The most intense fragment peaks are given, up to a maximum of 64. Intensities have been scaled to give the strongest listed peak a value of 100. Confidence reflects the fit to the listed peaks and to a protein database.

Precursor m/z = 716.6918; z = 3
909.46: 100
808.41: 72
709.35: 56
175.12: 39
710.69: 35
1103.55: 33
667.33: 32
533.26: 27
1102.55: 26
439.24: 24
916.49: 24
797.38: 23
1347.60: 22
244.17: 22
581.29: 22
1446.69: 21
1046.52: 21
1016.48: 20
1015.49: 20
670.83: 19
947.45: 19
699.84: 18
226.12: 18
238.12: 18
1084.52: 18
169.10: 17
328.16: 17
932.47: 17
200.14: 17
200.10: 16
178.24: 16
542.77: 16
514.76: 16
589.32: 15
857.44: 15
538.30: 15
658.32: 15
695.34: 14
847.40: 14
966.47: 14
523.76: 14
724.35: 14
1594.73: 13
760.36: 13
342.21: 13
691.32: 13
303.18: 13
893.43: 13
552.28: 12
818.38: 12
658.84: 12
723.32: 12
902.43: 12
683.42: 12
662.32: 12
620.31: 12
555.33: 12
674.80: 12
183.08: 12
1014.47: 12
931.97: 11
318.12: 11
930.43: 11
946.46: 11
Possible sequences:
1. KAQQVFVDEGHTVQFVC[Carbamidomethyl]R (prob. 99%)
Modified residues: carbamidomethylation on C17
Error: -2.2 ppm
Matched intensity: 56%
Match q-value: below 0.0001
Source protein: Leucine-rich repeat and immunoglobulin-like domain-containing nogo receptor-interacting protein 1 (Lingo1, Q9D1T0)
Position in protein: 424-441
Species: Mus musculus
Neutral mass: 2147.054 Da
What each peak is:
175.12 → y1
200.10 → internal AQ
200.14 → b2
318.12 → y2-NH3
328.16 → internal AQQ
439.24 → b4-NH3
514.76 → b9-NH3 2+
523.76 → y8 2+
538.30 → b5-NH3
552.28 → y9 2+
555.33 → b5
581.29 → y4
620.31 → b11 2+
662.32 → b12-NH3 2+
670.83 → b12 2+
709.35 → y5
710.69 → precursor-H2O 3+
797.38 → y13 2+
808.41 → y6
902.43 → y15-NH3 2+
909.46 → y7
916.49 → b8
966.47 → y16-NH3 2+
1046.52 → y8
1102.55 → b10
1103.55 → y9
1347.60 → y11
1446.69 → y12

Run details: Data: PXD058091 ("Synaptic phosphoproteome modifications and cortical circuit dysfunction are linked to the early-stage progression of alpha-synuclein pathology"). Sample from Mus musculus. The sample: strain: C57; material: sensorimotor cortex homogenate; treatment: alpha-synuclein preformed fibrils; time: 3 months post-injection; extract: phosphopeptide enrichment (PolyMAC). Protease: trypsin. Fragmentation by HCD; spectra measured on Orbitrap Fusion Lumos.